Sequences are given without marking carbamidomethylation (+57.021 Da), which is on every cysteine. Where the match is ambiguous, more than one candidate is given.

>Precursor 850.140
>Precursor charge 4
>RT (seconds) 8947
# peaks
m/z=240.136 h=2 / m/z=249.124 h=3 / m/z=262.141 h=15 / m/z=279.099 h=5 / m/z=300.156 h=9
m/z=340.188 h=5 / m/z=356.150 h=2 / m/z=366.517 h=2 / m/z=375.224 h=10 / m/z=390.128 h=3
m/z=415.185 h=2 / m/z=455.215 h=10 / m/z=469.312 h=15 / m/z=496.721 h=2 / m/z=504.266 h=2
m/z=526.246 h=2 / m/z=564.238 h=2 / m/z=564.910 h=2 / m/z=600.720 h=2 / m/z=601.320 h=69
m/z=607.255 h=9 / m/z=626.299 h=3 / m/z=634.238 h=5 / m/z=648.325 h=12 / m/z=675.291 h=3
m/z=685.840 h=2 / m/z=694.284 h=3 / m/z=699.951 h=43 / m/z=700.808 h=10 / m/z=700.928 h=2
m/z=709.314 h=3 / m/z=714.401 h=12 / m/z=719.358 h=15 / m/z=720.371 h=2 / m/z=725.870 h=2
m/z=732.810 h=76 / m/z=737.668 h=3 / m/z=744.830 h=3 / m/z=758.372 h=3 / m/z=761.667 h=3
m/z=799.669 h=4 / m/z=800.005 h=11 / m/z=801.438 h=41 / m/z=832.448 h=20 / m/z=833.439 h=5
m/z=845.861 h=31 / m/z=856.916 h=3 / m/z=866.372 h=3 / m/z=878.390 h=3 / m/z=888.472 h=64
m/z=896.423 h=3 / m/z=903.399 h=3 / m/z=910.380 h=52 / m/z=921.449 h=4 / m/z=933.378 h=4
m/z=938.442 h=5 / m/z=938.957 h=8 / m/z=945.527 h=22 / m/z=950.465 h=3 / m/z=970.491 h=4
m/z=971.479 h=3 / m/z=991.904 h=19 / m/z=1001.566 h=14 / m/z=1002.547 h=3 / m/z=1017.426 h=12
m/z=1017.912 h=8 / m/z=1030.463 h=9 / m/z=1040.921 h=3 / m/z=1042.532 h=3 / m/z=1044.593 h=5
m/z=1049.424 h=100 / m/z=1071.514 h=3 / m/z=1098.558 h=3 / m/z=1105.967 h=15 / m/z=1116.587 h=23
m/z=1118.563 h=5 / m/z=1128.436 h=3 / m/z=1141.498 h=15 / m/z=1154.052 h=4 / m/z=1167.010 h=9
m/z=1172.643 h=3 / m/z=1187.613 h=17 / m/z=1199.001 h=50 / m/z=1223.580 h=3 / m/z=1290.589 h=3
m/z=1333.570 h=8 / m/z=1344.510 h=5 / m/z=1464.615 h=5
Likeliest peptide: DAHRYGMRGM(ox)SADPEEYDLADLSSLPEIDK (toss-up); else DAHRYGM(ox)RGMSADPEEYDLADLSSLPEIDK (toss-up)
The fragments leave the site open.
Source protein: NADPH--cytochrome P450 reductase (Por, P37040)
Position in protein: 101-130
Protein's organism: Mus musculus
Measured neutral mass: 3396.531 Da
Assigned peaks under the best match: y2 262.141, int(YD) 279.099, int(DLA) 300.156, int(LPE) 340.188, y3 375.224, int(DLAD) 415.185, int(PEID) 455.215, y4 504.266, b15+++ 564.238, y5 601.320, b16+++ 607.255, int(PEEYD) 634.238, b12++ 675.291, b18+++ 699.951, y6 714.401, b13++ 732.810, b21+++ 799.669, b21+++ 13C 800.005, y7 801.438, b15++ 845.861, b23+++ 866.372, y8 888.472, b16++ 910.380, b17++ 991.904, b18-NH3++ 1040.921, b18++ 1049.424, y10-H2O 1098.558, b19++ 1105.967, y10 1116.587, b20++ 1141.498, y11 1187.613, b21++ 1199.001, b24-H2O++ 1333.570, b13 1464.615

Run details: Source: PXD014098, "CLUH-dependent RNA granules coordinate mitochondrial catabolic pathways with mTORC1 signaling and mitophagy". The origin of the sample is Mus musculus. Sample conditions: material: primary hepatocytes; genotype: liver-specific Cluh knockout. The peptides result from digestion with trypsin. Recorded with HCD fragmentation (instrument: Q Exactive).